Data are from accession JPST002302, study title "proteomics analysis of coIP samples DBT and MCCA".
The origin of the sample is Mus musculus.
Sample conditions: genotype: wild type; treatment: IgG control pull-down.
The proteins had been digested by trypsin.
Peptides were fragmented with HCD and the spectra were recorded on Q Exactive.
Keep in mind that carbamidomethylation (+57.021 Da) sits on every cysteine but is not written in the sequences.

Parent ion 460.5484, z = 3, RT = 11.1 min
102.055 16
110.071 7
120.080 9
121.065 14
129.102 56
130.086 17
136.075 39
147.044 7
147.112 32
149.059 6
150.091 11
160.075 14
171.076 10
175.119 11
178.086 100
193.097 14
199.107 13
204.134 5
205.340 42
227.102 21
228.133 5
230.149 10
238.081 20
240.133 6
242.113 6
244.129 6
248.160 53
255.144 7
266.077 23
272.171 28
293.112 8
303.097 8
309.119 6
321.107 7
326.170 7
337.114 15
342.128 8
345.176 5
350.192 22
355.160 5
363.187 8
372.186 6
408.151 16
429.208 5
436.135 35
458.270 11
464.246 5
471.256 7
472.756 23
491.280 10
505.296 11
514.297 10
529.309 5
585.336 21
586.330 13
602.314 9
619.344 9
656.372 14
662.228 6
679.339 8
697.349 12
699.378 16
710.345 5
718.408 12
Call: (+42.01)-YDDPEVQKDTK (confidence 85%)
Molecular formula: C59H90N14O24
Bond coverage: 8 of 10
Source protein: Stress-70 protein, mitochondrial (Hspa9, P38647)
Protein positions: 128-138
Measured neutral mass: 1378.623 Da
Fragment annotation:
| m/z | ion |
|---|---|
| 102.055 | E immonium |
| 129.102 | y1-H2O |
| 130.086 | y1-NH3 |
| 136.075 | Y immonium |
| 147.112 | y1 |
| 178.086 | a1 |
| 199.107 | int. PE-CO |
| 227.102 | int. PE |
| 228.133 | int. VQ |
| 230.149 | y2-H2O |
| 244.129 | int. KD |
| 248.160 | y2 |
| 293.112 | a2 |
| 303.097 | b2-H2O |
| 321.107 | b2 |
| 326.170 | int. PEV |
| 342.128 | int. DPE |
| 345.176 | y3-H2O |
| 363.187 | y3 |
| 372.186 | int. QKD |
| 436.135 | b3 |
| 464.246 | y8-NH3²⁺ |
| 471.256 | int. VQKD |
| 472.756 | y8²⁺ |
| 491.280 | y4 |
| 602.314 | y5-NH3 |
| 619.344 | y5 |
| 662.228 | b5 |
| 697.349 | int. PEVQKD |
| 718.408 | y6 |